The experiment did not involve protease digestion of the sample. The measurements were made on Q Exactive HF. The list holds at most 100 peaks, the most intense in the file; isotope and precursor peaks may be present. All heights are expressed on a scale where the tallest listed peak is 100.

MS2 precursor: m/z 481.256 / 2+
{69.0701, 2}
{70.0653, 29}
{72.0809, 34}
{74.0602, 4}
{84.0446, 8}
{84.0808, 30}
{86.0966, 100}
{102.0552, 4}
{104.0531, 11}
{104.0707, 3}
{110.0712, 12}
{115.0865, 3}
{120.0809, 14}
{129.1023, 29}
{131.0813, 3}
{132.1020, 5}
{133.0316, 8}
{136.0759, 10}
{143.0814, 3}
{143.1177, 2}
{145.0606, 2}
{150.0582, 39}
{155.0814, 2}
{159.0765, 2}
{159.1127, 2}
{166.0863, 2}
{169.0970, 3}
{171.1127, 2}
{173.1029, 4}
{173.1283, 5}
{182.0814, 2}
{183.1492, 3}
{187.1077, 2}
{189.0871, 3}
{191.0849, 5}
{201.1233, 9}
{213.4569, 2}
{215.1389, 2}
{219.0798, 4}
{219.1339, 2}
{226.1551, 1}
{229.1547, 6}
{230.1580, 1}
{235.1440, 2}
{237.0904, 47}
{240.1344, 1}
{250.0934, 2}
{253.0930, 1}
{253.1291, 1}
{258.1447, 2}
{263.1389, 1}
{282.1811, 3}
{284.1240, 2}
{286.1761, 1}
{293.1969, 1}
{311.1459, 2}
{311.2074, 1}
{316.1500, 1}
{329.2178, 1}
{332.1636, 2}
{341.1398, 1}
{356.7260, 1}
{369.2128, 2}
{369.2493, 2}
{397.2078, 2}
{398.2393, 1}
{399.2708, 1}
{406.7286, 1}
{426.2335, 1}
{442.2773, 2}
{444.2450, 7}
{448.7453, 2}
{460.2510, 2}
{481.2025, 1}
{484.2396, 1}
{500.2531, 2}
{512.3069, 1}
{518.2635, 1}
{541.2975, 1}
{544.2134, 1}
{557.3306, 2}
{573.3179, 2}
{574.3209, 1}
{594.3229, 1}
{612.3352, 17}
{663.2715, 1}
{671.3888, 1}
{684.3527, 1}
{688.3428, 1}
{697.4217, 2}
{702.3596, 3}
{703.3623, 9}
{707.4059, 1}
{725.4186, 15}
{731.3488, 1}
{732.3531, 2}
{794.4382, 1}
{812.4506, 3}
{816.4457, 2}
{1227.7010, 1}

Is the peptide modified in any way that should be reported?
Nope.

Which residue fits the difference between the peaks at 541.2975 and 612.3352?
The step is 71.0377; alanine (A) has residue mass 71.0371 and matches it.

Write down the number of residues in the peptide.
It contains 9 residues.

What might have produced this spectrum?
KSIDPALSM 0.99

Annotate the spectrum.
immonium P	70.0653
immonium K-17	84.0808
immonium L/I	86.0966
immonium M	104.0531
y1	150.0582
int PA	169.0970
int SI-28	173.1283
int SI	201.1233
y2-18	219.0798
y2	237.0904
int PAL	282.1811
int DPA	284.1240
b3-18	311.2074
int SID	316.1500
b3	329.2178
y3-18	332.1636
int PALS	369.2128
int IDPA	397.2078
b8(2+)	406.7286
b4-18	426.2335
b4	444.2450
y5-18	500.2531
y5	518.2635
b5	541.2975
b6-18	594.3229
b6	612.3352
a7	697.4217
b7-18	707.4059
b7	725.4186
b8-18	794.4382
b8	812.4506

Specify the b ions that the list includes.
b3, b4, b5, b6, b7 and b8.

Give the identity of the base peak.
You are looking at immonium L/I at m/z 86.0966, which corresponds to the immonium ion of leucine or isoleucine.

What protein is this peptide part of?
ESF1 homolog (ESF1, Q9H501, Homo sapiens), residues 822 to 830.